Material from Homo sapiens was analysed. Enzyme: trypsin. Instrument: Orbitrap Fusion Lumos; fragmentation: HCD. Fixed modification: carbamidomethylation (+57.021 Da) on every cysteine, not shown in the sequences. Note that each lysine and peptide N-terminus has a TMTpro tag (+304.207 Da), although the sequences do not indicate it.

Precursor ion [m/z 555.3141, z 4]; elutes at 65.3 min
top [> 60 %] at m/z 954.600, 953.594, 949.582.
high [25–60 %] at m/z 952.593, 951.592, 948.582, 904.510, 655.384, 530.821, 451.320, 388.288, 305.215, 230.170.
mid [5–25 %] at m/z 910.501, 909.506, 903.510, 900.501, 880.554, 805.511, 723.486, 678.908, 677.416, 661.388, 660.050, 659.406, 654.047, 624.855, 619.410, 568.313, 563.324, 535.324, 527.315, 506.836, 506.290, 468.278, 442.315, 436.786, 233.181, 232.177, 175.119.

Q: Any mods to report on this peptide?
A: Yes, list phosphorylation on S7.

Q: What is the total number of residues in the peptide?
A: 13 residues.

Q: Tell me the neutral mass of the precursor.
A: Result 2217.227 Da; calc: (m/z − 1.00728) × 4.

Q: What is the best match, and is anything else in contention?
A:
#1 SNIQYRS[+79.9663]LPRPAK - good, 95%

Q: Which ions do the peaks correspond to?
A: 305.215 -> cleaved tag, 436.786 -> y5++, 451.320 -> y1, 506.290 -> b2, 530.821 -> parent-H3PO4++++, 568.313 -> b7-H3PO4++, 619.410 -> y3, 624.855 -> b8-H3PO4++, 910.501 -> b5